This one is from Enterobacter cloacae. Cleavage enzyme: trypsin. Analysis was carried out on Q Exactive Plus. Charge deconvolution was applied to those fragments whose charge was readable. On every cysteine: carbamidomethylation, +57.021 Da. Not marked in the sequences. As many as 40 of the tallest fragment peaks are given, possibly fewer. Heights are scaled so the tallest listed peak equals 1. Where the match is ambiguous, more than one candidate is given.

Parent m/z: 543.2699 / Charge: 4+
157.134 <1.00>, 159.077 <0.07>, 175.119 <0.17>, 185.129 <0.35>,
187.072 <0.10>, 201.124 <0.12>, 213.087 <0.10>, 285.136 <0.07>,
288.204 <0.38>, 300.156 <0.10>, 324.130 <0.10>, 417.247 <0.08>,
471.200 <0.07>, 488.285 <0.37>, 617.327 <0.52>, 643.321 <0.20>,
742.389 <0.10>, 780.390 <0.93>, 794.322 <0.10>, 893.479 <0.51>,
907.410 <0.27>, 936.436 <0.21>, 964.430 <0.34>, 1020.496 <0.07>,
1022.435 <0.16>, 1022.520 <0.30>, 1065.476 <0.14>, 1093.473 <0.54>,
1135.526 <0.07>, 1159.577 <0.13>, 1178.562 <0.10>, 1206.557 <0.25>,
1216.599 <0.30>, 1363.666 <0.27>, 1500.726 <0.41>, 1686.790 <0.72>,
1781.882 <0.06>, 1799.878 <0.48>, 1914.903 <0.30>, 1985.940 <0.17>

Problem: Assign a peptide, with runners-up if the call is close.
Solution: ALADLGEHFGHELYEAELR - high

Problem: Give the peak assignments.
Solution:
ion	m/z
a(2)	157.13
internal-AD-CO	159.08
y(1)	175.12
b(2)	185.13
internal-AD	187.07
internal-HF	285.14
y(2)	288.20
internal-LAD	300.16
internal-GEH	324.13
y(3)	417.25
internal-GEHF	471.20
y(4)	488.29
y(5)	617.33
y(6)	780.39
y(7)	893.48
y(8)	1022.52
y(9)	1159.58
y(10)	1216.60
y(11)	1363.67
y(12)	1500.73
y(14)	1686.79
y(15)	1799.88
y(16)	1914.90
y(17)	1985.94

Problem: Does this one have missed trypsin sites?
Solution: No missed sites.

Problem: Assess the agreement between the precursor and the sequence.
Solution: The calculated m/z equals 543.2695; accordingly, the error equals +0.6 ppm.

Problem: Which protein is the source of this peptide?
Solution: Glycerol-3-phosphate dehydrogenase (DN595_03500, A0AB37VMR9), residues 434 to 452; it is shared, with other genes numbering 1.